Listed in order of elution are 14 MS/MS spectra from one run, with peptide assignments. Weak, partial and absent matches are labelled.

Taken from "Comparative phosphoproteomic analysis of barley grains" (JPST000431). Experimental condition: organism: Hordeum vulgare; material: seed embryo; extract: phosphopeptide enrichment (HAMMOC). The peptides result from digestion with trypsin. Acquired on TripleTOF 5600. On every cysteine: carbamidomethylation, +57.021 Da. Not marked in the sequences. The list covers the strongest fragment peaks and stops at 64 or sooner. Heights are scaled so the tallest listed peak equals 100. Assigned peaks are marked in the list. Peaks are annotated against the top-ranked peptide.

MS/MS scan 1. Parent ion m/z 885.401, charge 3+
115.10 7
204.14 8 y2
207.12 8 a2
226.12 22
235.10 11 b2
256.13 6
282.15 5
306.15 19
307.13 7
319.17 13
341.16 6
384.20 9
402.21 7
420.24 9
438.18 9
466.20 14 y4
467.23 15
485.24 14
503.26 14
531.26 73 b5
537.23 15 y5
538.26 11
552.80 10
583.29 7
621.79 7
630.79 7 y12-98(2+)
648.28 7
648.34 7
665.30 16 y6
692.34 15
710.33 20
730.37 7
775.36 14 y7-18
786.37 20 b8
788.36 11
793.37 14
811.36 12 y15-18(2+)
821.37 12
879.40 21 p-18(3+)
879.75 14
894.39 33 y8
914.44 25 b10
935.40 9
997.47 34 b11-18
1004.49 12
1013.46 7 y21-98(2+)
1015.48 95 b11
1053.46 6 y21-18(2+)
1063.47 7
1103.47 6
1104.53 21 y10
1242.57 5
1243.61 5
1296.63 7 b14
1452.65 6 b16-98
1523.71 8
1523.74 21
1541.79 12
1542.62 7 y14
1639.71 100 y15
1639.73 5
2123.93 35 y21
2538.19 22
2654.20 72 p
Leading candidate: YAAPQPGTGATPPSSS(+79.97)PLTQQAM(+15.99)DGK
Reliability: probable
Competing matches: YAAPQPGTGATPPSS(+79.97)SPLTQQAM(+15.99)DGK (unlikely)
The peaks do not settle the modification site.
PTMs: phosphorylation on S16 and oxidation on M23; Backbone bonds with an ion: 13 of 25; Precursor neutral mass: 2653.181 Da; Order not fixed by the main ion series: Y1-A2, A3-Q5, P6-T8, G9-A10, P13-S14, S15-S16, P17-L18, T19-Q20, M23-D24, G25-K26

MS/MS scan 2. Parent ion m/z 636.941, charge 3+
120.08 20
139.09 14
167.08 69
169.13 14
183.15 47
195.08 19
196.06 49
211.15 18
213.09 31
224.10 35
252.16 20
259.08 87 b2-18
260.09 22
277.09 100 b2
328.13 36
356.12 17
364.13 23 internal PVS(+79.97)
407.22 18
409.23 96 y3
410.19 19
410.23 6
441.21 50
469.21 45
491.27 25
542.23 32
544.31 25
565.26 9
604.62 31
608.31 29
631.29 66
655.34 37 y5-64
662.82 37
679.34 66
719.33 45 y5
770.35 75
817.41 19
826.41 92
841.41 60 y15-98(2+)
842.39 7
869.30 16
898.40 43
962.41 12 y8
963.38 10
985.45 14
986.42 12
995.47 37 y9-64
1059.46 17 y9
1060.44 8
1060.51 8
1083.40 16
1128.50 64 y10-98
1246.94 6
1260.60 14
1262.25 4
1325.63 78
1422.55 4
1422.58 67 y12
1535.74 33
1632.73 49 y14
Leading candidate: EM(+15.99)PLPVS(+79.97)PGADYM(+15.99)PHR
Reliability: confident
PTMs: oxidation on M2, phosphorylation on S7 and oxidation on M13; Backbone bonds with an ion: 6 of 15; Precursor neutral mass: 1907.801 Da; Order not fixed by the main ion series: E1-M2, P3-L4, P5-S7, G9-D11, Y12-M13, P14-R16

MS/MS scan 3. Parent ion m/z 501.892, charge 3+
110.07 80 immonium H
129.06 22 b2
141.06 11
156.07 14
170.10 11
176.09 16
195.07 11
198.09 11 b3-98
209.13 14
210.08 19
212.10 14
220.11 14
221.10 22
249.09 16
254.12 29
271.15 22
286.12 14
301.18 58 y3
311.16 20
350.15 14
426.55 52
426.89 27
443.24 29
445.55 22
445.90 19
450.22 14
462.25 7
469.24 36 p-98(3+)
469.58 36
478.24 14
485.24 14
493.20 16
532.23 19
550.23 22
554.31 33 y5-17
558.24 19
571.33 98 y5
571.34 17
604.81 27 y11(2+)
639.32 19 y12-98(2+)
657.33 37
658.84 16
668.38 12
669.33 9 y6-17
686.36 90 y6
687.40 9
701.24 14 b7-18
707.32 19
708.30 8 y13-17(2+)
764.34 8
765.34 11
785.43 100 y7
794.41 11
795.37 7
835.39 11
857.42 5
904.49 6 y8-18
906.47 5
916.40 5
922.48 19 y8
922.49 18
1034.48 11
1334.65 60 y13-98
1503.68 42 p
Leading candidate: AGS(+79.97)GTQHVDNRPGK
Reliability: confident
PTMs: phosphorylation on S3; Backbone bonds with an ion: 7 of 13; Precursor neutral mass: 1502.654 Da; Order not fixed by the main ion series: A1-G2, G4-Q6, N10-R11, P12-K14

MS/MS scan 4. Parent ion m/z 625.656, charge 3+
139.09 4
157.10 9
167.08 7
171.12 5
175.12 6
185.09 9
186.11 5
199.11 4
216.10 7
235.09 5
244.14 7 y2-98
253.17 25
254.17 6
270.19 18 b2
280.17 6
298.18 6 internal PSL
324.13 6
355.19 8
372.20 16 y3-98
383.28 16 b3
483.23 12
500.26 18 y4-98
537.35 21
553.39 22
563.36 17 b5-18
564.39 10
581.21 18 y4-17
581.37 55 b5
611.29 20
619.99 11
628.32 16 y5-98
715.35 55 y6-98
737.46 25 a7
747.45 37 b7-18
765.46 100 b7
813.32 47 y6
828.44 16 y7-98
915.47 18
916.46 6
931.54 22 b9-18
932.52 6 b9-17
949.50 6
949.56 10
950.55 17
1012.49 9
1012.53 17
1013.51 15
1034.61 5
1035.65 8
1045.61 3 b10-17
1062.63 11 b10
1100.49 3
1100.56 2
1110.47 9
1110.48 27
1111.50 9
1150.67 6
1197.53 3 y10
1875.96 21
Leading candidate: LRLPTPSPSLSQQQS(+79.97)R
Reliability: confident
PTMs: phosphorylation on S15; Backbone bonds with an ion: 6 of 15; Precursor neutral mass: 1873.946 Da; Order not fixed by the main ion series: L1-R2, P4-T5, P8-L10, S11-R16

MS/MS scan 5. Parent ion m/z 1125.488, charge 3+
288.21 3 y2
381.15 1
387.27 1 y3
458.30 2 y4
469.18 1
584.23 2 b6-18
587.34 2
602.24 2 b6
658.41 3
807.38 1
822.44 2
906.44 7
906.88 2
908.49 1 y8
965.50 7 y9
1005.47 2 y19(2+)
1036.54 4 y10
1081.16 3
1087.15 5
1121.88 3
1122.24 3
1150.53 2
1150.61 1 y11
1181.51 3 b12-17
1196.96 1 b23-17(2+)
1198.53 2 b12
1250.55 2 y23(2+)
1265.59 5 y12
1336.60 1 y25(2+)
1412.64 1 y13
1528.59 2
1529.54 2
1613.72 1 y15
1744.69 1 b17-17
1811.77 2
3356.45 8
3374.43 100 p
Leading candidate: QGTEADTATHVSS(+79.97)PTPTSNM(+15.99)DNAGSYAEAVLR
Reliability: probable
PTMs: phosphorylation on S13 and oxidation on M20; Backbone bonds with an ion: 15 of 31; Precursor neutral mass: 3373.442 Da; Order not fixed by the main ion series: Q1-D6, A8-T9, H10-S12, P14-T17, S18-N19, S25-E28, L31-R32

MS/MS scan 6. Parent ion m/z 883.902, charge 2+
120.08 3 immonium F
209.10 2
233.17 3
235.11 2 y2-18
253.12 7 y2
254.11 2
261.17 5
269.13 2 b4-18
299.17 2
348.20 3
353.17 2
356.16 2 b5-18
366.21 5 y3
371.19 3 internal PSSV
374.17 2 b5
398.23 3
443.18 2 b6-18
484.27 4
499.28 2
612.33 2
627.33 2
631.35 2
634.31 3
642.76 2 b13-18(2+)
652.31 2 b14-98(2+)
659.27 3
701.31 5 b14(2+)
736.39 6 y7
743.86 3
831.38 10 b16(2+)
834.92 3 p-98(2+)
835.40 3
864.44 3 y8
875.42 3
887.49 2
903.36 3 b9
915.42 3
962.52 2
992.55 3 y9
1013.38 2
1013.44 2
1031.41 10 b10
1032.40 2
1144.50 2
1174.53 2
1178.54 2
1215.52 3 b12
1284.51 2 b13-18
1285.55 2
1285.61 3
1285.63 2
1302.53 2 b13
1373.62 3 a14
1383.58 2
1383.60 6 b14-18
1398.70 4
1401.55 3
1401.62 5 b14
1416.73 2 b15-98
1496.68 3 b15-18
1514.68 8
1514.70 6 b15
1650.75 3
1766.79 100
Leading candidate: AGASSSS(+79.97)FKQPSSVIFS
Reliability: possible
Competing matches: AGASSS(+79.97)SFKQPSSVIFS (possible); AGAS(+79.97)SSSFKQPSSVIFS (unlikely); AGASS(+79.97)SSFKQPSSVIFS (unlikely)
The peaks do not settle the modification site.
Precursor neutral mass: 1765.789 Da

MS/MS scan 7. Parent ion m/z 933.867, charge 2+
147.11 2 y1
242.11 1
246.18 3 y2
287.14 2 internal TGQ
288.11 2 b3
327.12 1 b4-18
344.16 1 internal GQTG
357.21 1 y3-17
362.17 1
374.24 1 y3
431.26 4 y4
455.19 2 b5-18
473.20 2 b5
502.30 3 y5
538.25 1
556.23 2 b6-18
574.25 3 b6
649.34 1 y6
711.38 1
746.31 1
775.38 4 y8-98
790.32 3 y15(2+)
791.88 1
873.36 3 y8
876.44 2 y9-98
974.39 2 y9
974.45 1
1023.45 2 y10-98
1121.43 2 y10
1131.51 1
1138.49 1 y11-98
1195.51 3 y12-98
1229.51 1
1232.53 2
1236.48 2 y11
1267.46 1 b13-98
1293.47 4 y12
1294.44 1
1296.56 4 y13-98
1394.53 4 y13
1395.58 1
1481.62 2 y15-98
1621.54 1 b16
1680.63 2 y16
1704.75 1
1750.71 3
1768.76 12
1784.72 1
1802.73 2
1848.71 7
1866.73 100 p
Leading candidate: DATGQTGDM(+15.99)TGS(+79.97)M(+15.99)AGQVK
Reliability: probable
PTMs: oxidation on M9, phosphorylation on S12 and oxidation on M13; Backbone bonds with an ion: 14 of 17; Precursor neutral mass: 1865.719 Da; Order not fixed by the main ion series: D1-A2, G4-Q5, G11-S12

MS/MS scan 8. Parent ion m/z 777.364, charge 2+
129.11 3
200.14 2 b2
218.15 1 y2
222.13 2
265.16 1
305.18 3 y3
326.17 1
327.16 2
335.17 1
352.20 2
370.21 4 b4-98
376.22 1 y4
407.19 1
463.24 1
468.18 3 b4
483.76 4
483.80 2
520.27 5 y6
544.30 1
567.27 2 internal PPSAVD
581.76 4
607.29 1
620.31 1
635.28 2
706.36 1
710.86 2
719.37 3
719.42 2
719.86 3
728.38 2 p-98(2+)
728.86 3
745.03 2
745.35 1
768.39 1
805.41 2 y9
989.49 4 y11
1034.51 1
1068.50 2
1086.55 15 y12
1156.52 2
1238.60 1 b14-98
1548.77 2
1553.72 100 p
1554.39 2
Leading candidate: AKTS(+79.97)PPSAVDGSASAK
Reliability: probable
Competing matches: AKT(+79.97)SPPSAVDGSASAK (unlikely)
The peaks do not settle the modification site.
PTMs: phosphorylation on S4; Backbone bonds with an ion: 8 of 15; Precursor neutral mass: 1552.713 Da; Order not fixed by the main ion series: A1-K2, T3-S4, P6-S7, A8-D10, G11-S12, A15-K16

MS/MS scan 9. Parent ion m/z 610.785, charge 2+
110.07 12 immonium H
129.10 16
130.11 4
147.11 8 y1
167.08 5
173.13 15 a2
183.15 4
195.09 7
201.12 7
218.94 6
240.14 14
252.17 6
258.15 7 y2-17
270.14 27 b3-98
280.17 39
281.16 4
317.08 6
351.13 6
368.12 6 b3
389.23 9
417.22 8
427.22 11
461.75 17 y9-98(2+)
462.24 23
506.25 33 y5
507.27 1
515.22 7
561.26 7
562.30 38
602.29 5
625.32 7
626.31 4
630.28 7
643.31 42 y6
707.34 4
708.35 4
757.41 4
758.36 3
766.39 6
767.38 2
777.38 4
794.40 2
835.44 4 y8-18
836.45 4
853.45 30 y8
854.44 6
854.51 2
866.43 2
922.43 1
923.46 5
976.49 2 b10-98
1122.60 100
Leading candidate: SLS(+79.97)PLHGSSQK
Reliability: probable
PTMs: phosphorylation on S3; Backbone bonds with an ion: 4 of 10; Precursor neutral mass: 1219.555 Da; Order not fixed by the main ion series: S1-S3, P4-L5, G7-Q10

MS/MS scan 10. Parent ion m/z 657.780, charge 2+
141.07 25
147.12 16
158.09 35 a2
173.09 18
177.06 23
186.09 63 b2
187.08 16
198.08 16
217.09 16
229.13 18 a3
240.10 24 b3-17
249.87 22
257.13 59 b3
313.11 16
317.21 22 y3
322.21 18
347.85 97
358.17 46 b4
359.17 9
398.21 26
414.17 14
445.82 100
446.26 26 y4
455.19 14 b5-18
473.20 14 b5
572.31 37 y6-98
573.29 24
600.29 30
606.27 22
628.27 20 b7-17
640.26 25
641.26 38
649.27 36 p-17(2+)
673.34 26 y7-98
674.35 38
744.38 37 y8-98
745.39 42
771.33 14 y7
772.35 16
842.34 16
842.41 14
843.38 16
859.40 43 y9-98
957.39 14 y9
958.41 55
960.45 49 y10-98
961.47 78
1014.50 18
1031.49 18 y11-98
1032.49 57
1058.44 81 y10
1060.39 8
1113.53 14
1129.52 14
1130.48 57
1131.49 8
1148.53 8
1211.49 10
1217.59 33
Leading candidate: NAATDATGS(+79.97)EGLK
Reliability: probable
Competing matches: NAATDAT(+79.97)GSEGLK (unlikely)
The peaks do not settle the modification site.
PTMs: phosphorylation on S9; Backbone bonds with an ion: 7 of 12; Precursor neutral mass: 1313.545 Da; Order not fixed by the main ion series: N1-A2, T7-S9, G11-K13

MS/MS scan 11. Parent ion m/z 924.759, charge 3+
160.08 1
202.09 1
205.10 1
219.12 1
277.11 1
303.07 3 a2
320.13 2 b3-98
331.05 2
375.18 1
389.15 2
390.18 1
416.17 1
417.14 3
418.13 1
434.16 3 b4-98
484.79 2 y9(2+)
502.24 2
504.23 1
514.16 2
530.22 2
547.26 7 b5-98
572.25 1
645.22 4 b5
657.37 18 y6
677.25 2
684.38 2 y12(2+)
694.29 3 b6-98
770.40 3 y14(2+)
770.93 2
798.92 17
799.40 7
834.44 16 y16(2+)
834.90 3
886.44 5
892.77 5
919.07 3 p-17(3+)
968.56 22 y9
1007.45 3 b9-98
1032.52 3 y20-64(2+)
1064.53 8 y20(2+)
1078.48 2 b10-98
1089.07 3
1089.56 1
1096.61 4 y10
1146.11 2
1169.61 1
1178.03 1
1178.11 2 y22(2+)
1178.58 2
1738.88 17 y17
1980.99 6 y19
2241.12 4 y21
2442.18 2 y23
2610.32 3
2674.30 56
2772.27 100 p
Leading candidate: S(+79.97)YSNLM(+15.99)ELAAGGDRDQPTLPSLGQR
Reliability: likely
Competing matches: SYS(+79.97)NLM(+15.99)ELAAGGDRDQPTLPSLGQR (unlikely)
The peaks do not settle the modification site.
Precursor neutral mass: 2771.255 Da

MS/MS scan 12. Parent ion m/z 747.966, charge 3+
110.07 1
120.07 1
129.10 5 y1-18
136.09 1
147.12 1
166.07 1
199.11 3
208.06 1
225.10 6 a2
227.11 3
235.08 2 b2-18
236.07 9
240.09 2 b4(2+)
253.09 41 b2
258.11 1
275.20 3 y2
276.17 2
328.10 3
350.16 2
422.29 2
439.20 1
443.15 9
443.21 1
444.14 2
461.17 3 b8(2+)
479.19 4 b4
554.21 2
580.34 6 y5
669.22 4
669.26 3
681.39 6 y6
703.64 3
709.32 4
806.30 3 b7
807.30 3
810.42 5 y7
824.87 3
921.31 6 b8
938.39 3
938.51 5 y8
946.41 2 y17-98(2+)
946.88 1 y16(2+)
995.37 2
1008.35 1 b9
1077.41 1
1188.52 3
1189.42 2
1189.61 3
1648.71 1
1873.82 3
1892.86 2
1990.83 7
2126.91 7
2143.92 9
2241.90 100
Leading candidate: DHPEPDDDSS(+79.97)EQETGTFKK
Reliability: probable
Competing matches: DHPEPDDDS(+79.97)SEQETGTFKK (unlikely)
The peaks do not settle the modification site.
PTMs: phosphorylation on S10; Backbone bonds with an ion: 11 of 18; Precursor neutral mass: 2240.876 Da; Order not fixed by the main ion series: D1-H2, P5-D7, S10-E11, G15-F17

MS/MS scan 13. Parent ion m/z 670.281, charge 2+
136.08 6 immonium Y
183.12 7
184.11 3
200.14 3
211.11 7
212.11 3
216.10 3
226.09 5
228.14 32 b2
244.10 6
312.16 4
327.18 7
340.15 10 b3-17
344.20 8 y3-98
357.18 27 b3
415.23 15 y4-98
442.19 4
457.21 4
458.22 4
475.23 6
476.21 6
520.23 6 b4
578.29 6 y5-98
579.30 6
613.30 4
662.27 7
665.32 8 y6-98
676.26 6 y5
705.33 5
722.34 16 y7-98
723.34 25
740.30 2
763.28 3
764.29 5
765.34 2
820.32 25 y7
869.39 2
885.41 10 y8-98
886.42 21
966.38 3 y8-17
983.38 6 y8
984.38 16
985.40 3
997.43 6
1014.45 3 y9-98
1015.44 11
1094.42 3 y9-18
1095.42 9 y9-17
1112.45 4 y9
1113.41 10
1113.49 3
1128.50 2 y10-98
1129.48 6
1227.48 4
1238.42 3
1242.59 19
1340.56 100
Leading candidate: LNEYGSYAS(+79.97)QK
Reliability: confident
PTMs: phosphorylation on S9; Backbone bonds with an ion: 4 of 10; Precursor neutral mass: 1338.547 Da; Order not fixed by the main ion series: L1-N2, G5-S6, Y7-K11

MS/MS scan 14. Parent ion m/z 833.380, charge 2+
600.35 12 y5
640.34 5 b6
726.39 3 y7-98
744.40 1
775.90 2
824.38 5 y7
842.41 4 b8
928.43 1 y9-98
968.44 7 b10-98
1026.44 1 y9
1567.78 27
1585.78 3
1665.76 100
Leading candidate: RSPLADSDGS(+79.97)PSLQR
Reliability: possible
Precursor neutral mass: 1664.745 Da